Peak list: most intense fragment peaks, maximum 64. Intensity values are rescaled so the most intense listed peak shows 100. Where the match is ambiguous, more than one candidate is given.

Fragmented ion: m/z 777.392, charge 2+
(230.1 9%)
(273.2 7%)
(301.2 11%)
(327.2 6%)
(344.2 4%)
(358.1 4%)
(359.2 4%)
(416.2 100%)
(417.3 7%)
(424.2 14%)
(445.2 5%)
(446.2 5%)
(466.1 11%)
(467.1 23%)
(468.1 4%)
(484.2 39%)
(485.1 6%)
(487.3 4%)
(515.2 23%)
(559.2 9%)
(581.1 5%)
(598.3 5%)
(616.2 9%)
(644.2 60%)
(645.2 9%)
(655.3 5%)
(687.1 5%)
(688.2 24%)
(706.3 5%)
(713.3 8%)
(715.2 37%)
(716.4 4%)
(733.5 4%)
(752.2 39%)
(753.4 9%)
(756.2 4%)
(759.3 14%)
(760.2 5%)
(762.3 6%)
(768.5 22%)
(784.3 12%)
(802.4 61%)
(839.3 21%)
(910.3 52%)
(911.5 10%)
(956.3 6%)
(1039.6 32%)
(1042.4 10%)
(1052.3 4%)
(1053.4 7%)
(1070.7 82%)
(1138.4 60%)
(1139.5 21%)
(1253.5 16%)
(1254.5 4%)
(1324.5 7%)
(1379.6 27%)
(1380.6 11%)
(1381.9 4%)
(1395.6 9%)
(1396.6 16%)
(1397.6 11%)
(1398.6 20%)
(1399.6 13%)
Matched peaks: y4 (484.2) | y5 +N (598.3) | y6 +G (655.3) | y7 +P (752.2) | y8 +S (839.3) | y9 +A (910.3) | y10 +E (1039.6) | y11 +V (1138.4) | y12 +D (1253.5) | b1 +(tmt)-A (301.2) | b2 +D (416.2) | b3 +V (515.2) | b4 +E (644.2) | b5 +A (715.2) | b6 +S (802.4) | b8 +PG (956.3) | b9 +N (1070.7) | b12 +PPD (1379.6) | y4-H2O (466.1) | y4-NH3 (467.1) | y5-NH3 (581.1) | b6-H2O (784.3) | b9-H2O (1052.3) | b9-NH3 (1053.4) | a3 (487.3) | a4 (616.2) | a9 (1042.4) | precursor-H2O(2+) (768.5) | b2+i (417.3) | y4-NH3+i (468.1) | y4+i (485.1) | b4+i (645.2) | b5+i (716.4) | y7+i (753.4) | y9+i (911.5) | y11+i (1139.5) | y12+i (1254.5) | b12+i (1380.6)
Ranked matches: {"(tmt)-ADVEASPGNPPDR": "99%"}
Modifications: a TMT 6/10/11-plex tag on the N-terminus | Calculated mass: 1552.7684 Da | Matched intensity: 79% | Bond coverage: 10 of 12 | Protein match: Transmembrane protein 51 (TMEM51, Q9NW97) | Taxon: Homo sapiens

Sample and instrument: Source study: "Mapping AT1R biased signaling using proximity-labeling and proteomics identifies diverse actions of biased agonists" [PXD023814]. This sample is of Homo sapiens origin. Doxycycline-induced AT1R-APEX cells, biotin-phenol/H2O2 labeling, TCA precipitation, streptavidin enrichment, LysC/trypsin on-bead digestion, SL-TMT labeling and pooling, Sep-Pak C18; Orbitrap Fusion / Fusion Lumos LC-MS/MS. Conditions of this sample: material: cells (streptavidin-enriched proximity-labeled proteins); genotype: doxycycline-inducible AT1R-APEX overexpression; extract: biotin-streptavidin enrichment; method: TMT multiplexed labeling, Orbitrap. The digest was prepared with trypsin. The experiment used CID for fragmentation. Fragment masses are of low resolution, good to about 0.5 m/z.